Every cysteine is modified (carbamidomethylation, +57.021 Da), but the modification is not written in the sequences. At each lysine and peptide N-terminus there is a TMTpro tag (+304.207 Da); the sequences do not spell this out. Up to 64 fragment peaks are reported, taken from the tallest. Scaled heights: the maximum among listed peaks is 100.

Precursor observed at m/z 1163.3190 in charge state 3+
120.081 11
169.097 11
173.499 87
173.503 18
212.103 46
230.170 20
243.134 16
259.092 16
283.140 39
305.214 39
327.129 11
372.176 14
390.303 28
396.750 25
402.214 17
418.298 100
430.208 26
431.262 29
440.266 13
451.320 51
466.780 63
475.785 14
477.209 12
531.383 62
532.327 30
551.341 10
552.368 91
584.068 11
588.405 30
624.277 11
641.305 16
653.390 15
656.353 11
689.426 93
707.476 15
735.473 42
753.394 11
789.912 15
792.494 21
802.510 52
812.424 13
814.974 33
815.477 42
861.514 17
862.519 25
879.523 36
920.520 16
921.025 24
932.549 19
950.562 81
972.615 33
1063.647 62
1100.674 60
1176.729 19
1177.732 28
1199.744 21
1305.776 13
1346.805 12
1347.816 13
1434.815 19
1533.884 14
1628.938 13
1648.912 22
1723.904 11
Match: IIGFGSALLEEVDPNPANFVGAGIIHTK
Confidence: firm, 99%
Lower-ranked matches: none close
Modifications: only the fixed ones
Molecular formula: C148[13C]14H257N35[15N]4O45
Monoisotopic mass: 3486.9372 Da
Precursor mass error: -0.6 ppm
Backbone bonds with an ion: 22 of 27
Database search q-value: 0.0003
Protein match: AP-2 complex subunit alpha-2 (Ap2a2, P18484)
Location: 869-896
Species: Rattus norvegicus
Order taken from the database: P14-N15, P16-N18, G21-A22, G23-I24
Fragment assignments: {"120.081": "imm. F", "169.097": "internal-PA", "212.103": "internal-PN", "243.134": "internal-LE", "259.092": "internal-EE", "283.140": "internal-NPA", "305.214": "cleaved tag", "327.129": "internal-DPN", "372.176": "internal-LEE", "390.303": "a1", "418.298": "b1", "430.208": "internal-PANF", "451.320": "y1", "531.383": "b2", "552.368": "y2", "588.405": "b3", "641.305": "internal-PNPANF", "689.426": "y3", "707.476": "a4", "735.473": "b4", "792.494": "b5", "802.510": "y4", "814.974": "y13^2", "815.477": "y13^2 13C", "861.514": "b6-H2O", "879.523": "b6", "920.520": "y15^2", "921.025": "y15^2 13C", "932.549": "b7-H2O", "950.562": "b7", "972.615": "y6", "1063.647": "b8", "1100.674": "y8", "1176.729": "b9", "1177.732": "b9 13C", "1199.744": "y9", "1305.776": "b10", "1346.805": "y10", "1347.816": "y10 13C", "1434.815": "b11", "1533.884": "b12", "1628.938": "y13", "1648.912": "b13"}

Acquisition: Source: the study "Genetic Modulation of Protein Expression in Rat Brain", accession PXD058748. In terms of species, the sample is from Rattus norvegicus. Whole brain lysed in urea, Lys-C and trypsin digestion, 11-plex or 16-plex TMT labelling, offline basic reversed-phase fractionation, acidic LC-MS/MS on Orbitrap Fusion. The sample: material: whole brain. Proteins were subjected to digestion with trypsin. The fragmentation method was HCD, and the measurements were made on Orbitrap Fusion.